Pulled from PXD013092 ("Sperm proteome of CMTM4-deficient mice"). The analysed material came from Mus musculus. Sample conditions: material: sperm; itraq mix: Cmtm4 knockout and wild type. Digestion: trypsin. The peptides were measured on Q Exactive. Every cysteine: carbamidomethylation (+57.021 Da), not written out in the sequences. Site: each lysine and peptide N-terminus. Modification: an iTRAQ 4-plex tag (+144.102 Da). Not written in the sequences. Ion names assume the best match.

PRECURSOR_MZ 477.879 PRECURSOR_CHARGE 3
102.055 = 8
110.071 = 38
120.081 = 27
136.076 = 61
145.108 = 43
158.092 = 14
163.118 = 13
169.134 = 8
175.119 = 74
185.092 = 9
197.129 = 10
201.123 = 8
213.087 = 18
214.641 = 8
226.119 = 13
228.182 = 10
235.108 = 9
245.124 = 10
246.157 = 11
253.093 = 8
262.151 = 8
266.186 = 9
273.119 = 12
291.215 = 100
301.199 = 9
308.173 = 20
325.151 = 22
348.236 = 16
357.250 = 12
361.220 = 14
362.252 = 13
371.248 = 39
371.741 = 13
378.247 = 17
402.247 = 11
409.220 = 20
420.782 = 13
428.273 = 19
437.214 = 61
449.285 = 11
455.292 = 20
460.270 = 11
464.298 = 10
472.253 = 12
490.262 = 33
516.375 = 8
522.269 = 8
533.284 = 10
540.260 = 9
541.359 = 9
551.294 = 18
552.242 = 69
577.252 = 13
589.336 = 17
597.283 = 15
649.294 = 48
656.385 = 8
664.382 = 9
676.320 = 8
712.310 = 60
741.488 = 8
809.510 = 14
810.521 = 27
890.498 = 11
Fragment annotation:
  175.119 y1 +R
  437.214 y3 +FD
  552.242 y4 +D
  649.294 y5 +P
  325.151 y5^2
  308.173 b1 +Y
  409.220 b2 +T
  540.260 b3 +M
  597.283 b4 +G
  712.310 b5 +D
  158.092 y1-NH3
  273.119 y2-NH3
  120.081 imm F
  136.076 imm Y
  145.108 cleaved tag
Best hit: YTMGDAPDFDR (highly likely, 90%)
Formula: C59[13C]3H90N15[15N]O21S | Theoretical neutral mass: 1430.6258 Da | Explained intensity: 43% | Backbone bonds with an ion: 9 of 10 | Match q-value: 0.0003 | Neutral mass: 1430.615 Da